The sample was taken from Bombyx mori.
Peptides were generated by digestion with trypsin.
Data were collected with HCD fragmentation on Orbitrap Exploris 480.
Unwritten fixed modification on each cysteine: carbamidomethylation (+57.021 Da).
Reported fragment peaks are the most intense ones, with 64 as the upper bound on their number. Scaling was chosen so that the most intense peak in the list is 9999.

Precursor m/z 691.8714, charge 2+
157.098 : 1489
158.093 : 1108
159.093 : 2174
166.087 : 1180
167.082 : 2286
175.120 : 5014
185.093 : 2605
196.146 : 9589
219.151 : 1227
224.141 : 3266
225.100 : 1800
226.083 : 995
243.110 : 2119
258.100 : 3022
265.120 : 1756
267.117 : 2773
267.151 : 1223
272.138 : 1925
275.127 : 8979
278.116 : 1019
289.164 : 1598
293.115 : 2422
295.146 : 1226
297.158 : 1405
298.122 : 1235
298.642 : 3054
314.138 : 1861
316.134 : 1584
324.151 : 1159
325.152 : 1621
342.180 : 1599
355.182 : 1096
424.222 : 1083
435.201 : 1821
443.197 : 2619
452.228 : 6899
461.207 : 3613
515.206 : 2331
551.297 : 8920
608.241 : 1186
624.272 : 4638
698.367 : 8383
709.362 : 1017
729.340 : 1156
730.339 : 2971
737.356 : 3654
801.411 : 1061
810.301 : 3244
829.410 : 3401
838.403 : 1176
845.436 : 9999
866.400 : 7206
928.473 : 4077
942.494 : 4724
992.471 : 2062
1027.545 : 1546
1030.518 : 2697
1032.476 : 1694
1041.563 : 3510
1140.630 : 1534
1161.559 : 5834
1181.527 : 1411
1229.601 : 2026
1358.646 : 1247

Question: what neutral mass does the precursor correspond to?
The m/z less the proton mass (1.00728), all multiplied by 2, is 1381.728 Da.

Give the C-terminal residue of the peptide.
It is arginine (R).

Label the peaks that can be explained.
175.12	y1 +R
452.23	y3 +NY
730.34	y5 +FM
829.41	y6 +V
942.49	y7 +L
1041.56	y8 +V
1140.63	y9 +V
243.11	b2 +QN
342.18	b3 +V
158.09	y1-NH3
435.20	y3-NH3
225.10	b2-H2O
226.08	b2-NH3
325.15	b3-NH3
424.22	b4-NH3
1027.55	b9-H2O

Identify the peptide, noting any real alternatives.
QNVVLVFMNYR
Estimated probability: 98%
Other contenders: none found
Probable second peptide in the scan: HHWYLEPSMYESDVM(+15.99)FFVYNR, 4+, precursor 692.31. Ions: b2 275.13, y2 289.16, b3 461.21, y4 551.30, b4 624.27, y5 698.37, b5 737.36, y6 845.44, b6 866.40, y7 992.47, b9 1181.53